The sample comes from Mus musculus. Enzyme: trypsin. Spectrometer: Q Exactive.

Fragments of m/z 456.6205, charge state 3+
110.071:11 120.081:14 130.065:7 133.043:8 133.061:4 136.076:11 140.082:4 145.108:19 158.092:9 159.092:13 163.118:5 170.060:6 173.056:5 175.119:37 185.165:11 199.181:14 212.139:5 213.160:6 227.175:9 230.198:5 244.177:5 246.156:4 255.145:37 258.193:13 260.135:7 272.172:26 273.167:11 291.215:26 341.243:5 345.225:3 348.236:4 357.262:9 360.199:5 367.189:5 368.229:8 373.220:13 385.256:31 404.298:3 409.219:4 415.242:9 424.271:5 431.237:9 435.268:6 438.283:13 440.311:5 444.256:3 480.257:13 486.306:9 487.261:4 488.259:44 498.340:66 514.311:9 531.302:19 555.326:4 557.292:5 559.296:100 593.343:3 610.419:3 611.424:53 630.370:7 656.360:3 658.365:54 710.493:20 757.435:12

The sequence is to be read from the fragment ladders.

Precursor record: m/z 456.6205 | charge 3+ | neutral mass 1366.840 Da.

The y ions, taken from the C-terminus, build up from water plus a proton (19.018):
y1 175.119: +156.101 = R
y2 272.172: +97.053 = P
y3 385.256: +113.084 = L/I
y4 498.340: +113.084 = L/I
y5 611.424: +113.084 = L/I
y6 710.493: +99.069 = V
MH+ exceeds the last y ion by 657.35, corresponding to a stretch that the mass alone does not identify

The b ions, taken from the N-terminus, build up from a proton (1.007):
b1 273.167: +272.160 = Q with the terminal +144.10
b2 360.199: +87.032 = S
b3 431.237: +71.038 = A
b4 488.259: +57.022 = G
b5 559.296: +71.037 = A
b6 658.365: +99.069 = V
b7 757.435: +99.070 = V

This spectrum was matched to (+144.10)-QSAGAVVIILPR, which has a computed mass of 1366.842 Da. The masses do not tell L from I, so that choice is not read from the ladders.

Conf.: very strong
Peak identities: intact tag 145.108 | y1-NH3 158.092 | y1 175.119 | internal VI-CO 185.165 | internal II-CO 199.181 | internal VI 213.160 | internal II 227.175 | y2-NH3 255.145 | y2 272.172 | b1 273.167 | b2 360.199 | y3-NH3 368.229 | y3 385.256 | b3 431.237 | b4 488.259 | y4 498.340 | a5 531.302 | b5 559.296 | y5 611.424 | a6 630.370 | b6 658.365 | y6 710.493 | b7 757.435